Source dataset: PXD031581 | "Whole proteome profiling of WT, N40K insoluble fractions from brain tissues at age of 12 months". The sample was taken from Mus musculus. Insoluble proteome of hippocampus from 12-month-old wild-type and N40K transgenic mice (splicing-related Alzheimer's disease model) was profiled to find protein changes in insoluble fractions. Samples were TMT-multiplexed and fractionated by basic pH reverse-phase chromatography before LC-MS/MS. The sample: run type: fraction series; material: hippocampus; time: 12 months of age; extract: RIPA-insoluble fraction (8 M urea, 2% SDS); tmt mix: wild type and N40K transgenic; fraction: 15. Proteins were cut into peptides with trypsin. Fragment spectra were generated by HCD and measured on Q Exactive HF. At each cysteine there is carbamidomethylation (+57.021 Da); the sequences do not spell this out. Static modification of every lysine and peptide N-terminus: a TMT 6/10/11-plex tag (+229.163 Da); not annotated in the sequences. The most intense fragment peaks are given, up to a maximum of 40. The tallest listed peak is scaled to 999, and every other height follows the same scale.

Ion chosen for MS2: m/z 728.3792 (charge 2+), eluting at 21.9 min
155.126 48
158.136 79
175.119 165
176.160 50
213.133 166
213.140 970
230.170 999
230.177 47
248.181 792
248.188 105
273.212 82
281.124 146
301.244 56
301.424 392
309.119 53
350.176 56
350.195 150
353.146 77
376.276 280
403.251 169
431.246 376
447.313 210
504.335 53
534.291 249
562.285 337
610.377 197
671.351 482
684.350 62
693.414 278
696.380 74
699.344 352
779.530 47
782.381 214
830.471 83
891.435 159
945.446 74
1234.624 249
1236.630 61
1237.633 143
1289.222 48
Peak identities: 376.276 = y(1)+, 447.313 = y(2)+, 610.377 = y(3)+, 431.246 = b(3)+, 562.285 = b(4)+, 699.344 = b(5)+, 350.176 = b(5)++, 693.414 = y(4)-CH4SO+, 830.471 = y(5)-CH4SO+, 782.381 = b(6)-CH4SO+, 945.446 = b(7)-CH4SO+, 403.251 = a(3)+, 534.291 = a(4)+, 671.351 = a(5)+, 696.380 = parent-CH4SO++, 230.170 = cleaved tag
Rank 1: GGSMHM(ox)YAK [0.99]
Molecular formula: C57[13C]8H104N14[15N]2O17S2; Calculated mass: 1454.7416 Da; Error: +1.6 ppm; Bond coverage: 6 of 8; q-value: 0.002; Protein match: Pyruvate dehydrogenase E1 component subunit alpha, somatic form, mitochondrial (Pdha1, P35486); Neutral mass: 1454.744 Da